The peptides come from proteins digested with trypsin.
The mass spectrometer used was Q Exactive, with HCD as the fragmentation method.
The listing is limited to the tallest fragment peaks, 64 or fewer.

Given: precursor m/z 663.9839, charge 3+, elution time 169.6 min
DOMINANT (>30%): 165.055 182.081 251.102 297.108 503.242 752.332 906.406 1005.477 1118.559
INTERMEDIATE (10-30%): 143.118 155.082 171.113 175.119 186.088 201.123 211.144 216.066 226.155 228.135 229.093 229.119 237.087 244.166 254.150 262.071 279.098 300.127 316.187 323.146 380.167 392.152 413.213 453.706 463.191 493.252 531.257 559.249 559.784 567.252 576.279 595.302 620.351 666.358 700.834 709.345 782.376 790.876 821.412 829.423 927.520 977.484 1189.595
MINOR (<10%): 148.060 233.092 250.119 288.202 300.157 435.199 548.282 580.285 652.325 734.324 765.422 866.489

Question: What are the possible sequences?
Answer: ANHGISGDPGVIANNYIDY - 0.99

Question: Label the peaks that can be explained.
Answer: 143.118: internal GI-CO, 155.082: internal PG, 171.113: internal GI, 182.081: y1, 186.088: b2, 201.123: internal IS, 229.093: internal NN, 229.119: internal ID, 254.150: internal PGV, 279.098: y2-H2O, 297.108: y2, 323.146: b3, 380.167: b4, 413.213: internal IANN, 453.706: b10²⁺, 463.191: internal ANNY, 493.252: b5, 503.242: b11²⁺, 559.784: b12²⁺, 580.285: b6, 595.302: b13²⁺, 652.325: b14²⁺, 700.834: b15-NH3²⁺, 709.345: b15²⁺, 734.324: b8-H2O, 752.332: b8, 790.876: b16²⁺, 906.406: b10, 977.484: a11, 1005.477: b11, 1118.559: b12, 1189.595: b13